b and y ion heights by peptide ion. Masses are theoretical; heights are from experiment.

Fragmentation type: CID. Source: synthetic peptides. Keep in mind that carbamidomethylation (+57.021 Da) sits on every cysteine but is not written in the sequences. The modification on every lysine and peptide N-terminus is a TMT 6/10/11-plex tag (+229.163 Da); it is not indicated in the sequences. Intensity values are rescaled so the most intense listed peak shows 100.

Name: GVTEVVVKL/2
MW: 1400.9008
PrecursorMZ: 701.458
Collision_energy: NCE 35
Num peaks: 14
287.192 9 b1
386.260 16 b2
487.308 7 b3
489.360 29 y2
588.428 38 y3
616.350 31 b4
635.910 100 b8++
715.419 25 b5
786.565 26 y5
814.487 30 b6
913.556 25 b7
915.608 12 y6
1016.655 28 y7
1115.724 7 y8

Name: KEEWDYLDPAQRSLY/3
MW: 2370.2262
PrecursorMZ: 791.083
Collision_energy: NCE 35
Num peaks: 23
358.739 3 b2++
423.260 8 b3++
516.300 3 b4++
538.298 2 y4
573.813 45 b5++
655.345 18 b6++
666.357 1 y5
711.887 9 b7++
716.471 1 b2
737.394 5 y6
769.401 100 b8++
817.927 3 b9++
834.447 93 y7
845.513 1 b3
853.445 2 b10++
917.475 2 b11++
949.474 5 y8
1062.558 2 y9
1095.583 2 b14++
1146.620 1 b5
1225.621 8 y10
1309.683 1 b6
1537.794 1 b8

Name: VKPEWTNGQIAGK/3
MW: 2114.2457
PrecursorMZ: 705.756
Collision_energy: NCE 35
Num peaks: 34
329.239 7 b1
343.752 9 b2++
376.276 12 y1
401.753 2 y6++
433.297 46 y2
456.800 33 b4++
504.334 95 y3
509.298 1 y8++
549.839 12 b5++
600.363 13 b6++
602.338 1 y9++
617.418 50 y4
657.385 41 b7++
666.859 2 y10++
685.895 32 b8++
686.497 22 b2
715.385 1 y11++
745.477 7 y5
749.925 86 b9++
783.549 2 b3
802.498 19 y6
806.467 100 b10++
841.985 30 b11++
870.496 5 b12++
894.014 7 y12++
912.592 3 b4
916.541 10 y7
1017.589 4 y8
1098.671 4 b5
1199.719 2 b6
1203.668 7 y9
1313.762 1 b7
1370.783 2 b8
1429.764 4 y11

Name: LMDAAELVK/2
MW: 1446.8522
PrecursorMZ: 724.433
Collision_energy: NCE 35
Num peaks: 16
343.254 14 b1
376.276 30 y1
474.295 11 b2
475.344 19 y2
588.428 28 y3
589.322 100 b3
660.359 16 b4
717.471 9 y4
731.396 8 b5
788.508 14 y5
859.545 75 y6
860.439 47 b6
973.523 22 b7
974.572 22 y7
1072.591 21 b8
1105.612 21 y8

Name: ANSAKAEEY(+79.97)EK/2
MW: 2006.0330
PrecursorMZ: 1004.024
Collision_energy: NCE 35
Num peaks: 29
301.207 7 b1
376.276 57 y1
415.250 10 b2
465.792 2 b5++
501.311 6 b6++
502.282 19 b3
503.720 3 y5++
505.318 12 y2
565.832 7 b7++
573.319 12 b4
630.353 9 b8++
717.868 23 y7++
748.348 53 y3
751.868 9 b9++
753.386 15 y8++
796.902 43 y9++
816.390 18 b10++
853.924 43 y10++
877.391 66 y4
930.577 100 b5
1077.470 57 y6
1130.657 67 b7
1259.700 46 b8
1434.728 18 y7
1502.729 7 b9
1505.765 10 y8
1592.797 11 y9
1631.772 40 b10
1706.840 7 y10

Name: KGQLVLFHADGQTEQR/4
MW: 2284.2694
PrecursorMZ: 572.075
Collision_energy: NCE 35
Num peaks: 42
175.119 2 y1
303.178 9 y2
322.728 2 b2++
331.167 1 y5++
359.678 3 y6++
386.758 3 b3++
417.191 1 y7++
432.220 6 y3
434.546 3 y11+++
443.300 12 b4++
452.710 15 y8++
467.569 2 y12+++
492.834 20 b5++
505.263 6 y13+++
521.239 8 y9++
523.317 90 b10+++
533.268 21 y4
542.324 22 b11+++
547.950 14 y14+++
549.376 60 b6++
566.957 2 y15+++
585.010 17 b12+++
587.428 2 b1
594.773 6 y10++
618.693 6 b13+++
622.910 100 b7++
644.450 9 b2
651.315 2 y11++
661.326 12 y5
691.440 15 b8++
700.849 6 y12++
718.348 27 y6
726.958 2 b9++
757.392 3 y13++
772.508 2 b3
784.472 3 b10++
812.982 1 b11++
833.375 30 y7
849.932 2 y15++
904.412 26 y8
1041.471 1 y9
1244.813 1 b7

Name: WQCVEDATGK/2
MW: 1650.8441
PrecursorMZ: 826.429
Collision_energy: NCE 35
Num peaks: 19
376.276 14 y1
416.250 14 b1
433.297 15 y2
534.345 13 y3
544.308 12 b2
605.382 100 y4
618.808 3 y9++
704.339 15 b3
720.409 23 y5
803.407 20 b4
849.452 15 y6
932.450 19 b5
948.520 17 y7
1047.477 83 b6
1108.551 19 y8
1118.514 12 b7
1219.562 25 b8
1236.609 16 y9
1276.583 11 b9

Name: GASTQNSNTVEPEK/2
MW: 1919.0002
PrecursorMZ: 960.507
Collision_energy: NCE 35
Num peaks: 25
287.192 1 b1
358.229 3 b2
376.276 23 y1
445.261 4 b3
505.318 3 y2
546.308 5 b4
602.371 100 y3
674.367 9 b5
731.414 25 y4
788.410 12 b6
830.482 10 y5
875.442 7 b7
931.530 9 y6
989.485 10 b8
1045.573 5 y7
1090.533 14 b9
1132.605 7 y8
1189.601 27 b10
1246.648 8 y9
1318.644 80 b11
1374.706 3 y10
1475.754 3 y11
1544.739 9 b13
1562.786 5 y12
1633.823 1 y13